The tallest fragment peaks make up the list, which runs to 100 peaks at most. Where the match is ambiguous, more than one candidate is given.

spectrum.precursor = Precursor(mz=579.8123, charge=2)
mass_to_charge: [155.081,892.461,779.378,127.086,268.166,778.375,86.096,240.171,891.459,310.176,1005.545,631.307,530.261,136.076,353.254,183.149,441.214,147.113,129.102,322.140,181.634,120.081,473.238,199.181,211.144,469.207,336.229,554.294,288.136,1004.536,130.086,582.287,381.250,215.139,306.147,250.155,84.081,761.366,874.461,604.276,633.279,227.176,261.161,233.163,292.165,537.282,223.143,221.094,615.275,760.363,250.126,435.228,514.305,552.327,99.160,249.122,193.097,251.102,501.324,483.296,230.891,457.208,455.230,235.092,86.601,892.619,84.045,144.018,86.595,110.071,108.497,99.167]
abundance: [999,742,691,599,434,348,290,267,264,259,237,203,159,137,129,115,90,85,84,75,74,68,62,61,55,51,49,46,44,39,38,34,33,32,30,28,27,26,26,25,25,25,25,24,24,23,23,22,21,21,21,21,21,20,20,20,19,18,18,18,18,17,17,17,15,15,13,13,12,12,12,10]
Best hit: GPIIFTGYYK, probability 0.99
Calculated monoisotopic mass: 1157.6121 Da
Measured neutral mass: 1157.610 Da
What each peak is: 84.081 -> imm(K-17); 86.096 -> imm(L/I); 120.081 -> imm(F); 127.086 -> a2; 129.102 -> y1-18; 130.086 -> y1-17; 136.076 -> imm(Y); 147.113 -> y1; 155.081 -> b2; 183.149 -> internal PI-28; 193.097 -> internal GY-28; 199.181 -> internal II-28; 211.144 -> internal PI; 221.094 -> internal GY; 227.176 -> internal II; 233.163 -> internal IF-28; 240.171 -> a3; 249.122 -> internal FT; 250.155 -> b3-18; 261.161 -> internal IF; 268.166 -> b3; 288.136 -> internal FTG-18; 292.165 -> y2-18; 306.147 -> internal FTG; 310.176 -> y2; 322.140 -> internal TGY; 353.254 -> a4; 381.250 -> b4; 455.230 -> y3-18; 469.207 -> internal FTGY; 473.238 -> y3; 530.261 -> y4; 631.307 -> y5; 760.363 -> y6-18; 778.375 -> y6; 891.459 -> y7; 1004.536 -> y8

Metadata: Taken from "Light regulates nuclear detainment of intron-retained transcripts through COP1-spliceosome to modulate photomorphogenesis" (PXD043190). The specimen is from Arabidopsis thaliana. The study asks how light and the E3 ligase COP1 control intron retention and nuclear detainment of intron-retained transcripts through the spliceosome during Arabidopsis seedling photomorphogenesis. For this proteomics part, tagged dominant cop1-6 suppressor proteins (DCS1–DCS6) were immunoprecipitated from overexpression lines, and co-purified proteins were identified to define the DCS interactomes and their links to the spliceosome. enzyme=trypsin. The fragmentation method was HCD, and the measurements were made on Orbitrap Fusion.